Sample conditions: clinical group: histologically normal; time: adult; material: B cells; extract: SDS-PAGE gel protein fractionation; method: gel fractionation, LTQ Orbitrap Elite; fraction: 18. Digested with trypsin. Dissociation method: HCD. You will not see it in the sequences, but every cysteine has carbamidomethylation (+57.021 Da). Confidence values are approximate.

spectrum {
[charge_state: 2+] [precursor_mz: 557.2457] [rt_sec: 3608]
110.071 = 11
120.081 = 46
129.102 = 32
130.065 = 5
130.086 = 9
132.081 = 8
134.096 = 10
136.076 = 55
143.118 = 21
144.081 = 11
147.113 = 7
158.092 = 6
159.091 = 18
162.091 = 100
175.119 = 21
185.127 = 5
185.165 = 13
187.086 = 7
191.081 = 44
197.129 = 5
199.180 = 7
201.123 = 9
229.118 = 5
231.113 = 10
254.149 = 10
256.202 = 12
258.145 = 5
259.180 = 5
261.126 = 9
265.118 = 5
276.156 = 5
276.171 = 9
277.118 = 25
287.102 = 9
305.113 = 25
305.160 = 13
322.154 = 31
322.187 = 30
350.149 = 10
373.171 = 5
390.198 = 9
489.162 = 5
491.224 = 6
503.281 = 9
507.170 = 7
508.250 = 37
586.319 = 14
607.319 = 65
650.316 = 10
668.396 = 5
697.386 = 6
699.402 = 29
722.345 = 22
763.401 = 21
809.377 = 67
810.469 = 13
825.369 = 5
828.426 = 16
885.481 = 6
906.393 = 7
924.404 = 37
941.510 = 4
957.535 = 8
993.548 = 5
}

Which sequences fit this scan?
(+42.01)-FDSDVGEFR (firm)

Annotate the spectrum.
120.08 imm F | 158.09 y1-17 | 162.09 a1 | 175.12 y1 | 277.12 a2 | 287.10 b2-18 | 305.11 b2 | 305.16 y2-17 | 322.19 y2 | 489.16 b4-18 | 491.22 y4-17 | 507.17 b4 | 508.25 y4 | 607.32 y5 | 722.35 y6 | 809.38 y7 | 906.39 y8-18 | 924.40 y8

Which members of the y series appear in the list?
y1, y2, y4, y5, y6, y7 and y8.

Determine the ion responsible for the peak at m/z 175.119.
m/z 175.119 is labelled y1, which refers to the last residue (R), charge 1+.

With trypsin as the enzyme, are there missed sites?
None.

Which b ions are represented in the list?
b2 and b4.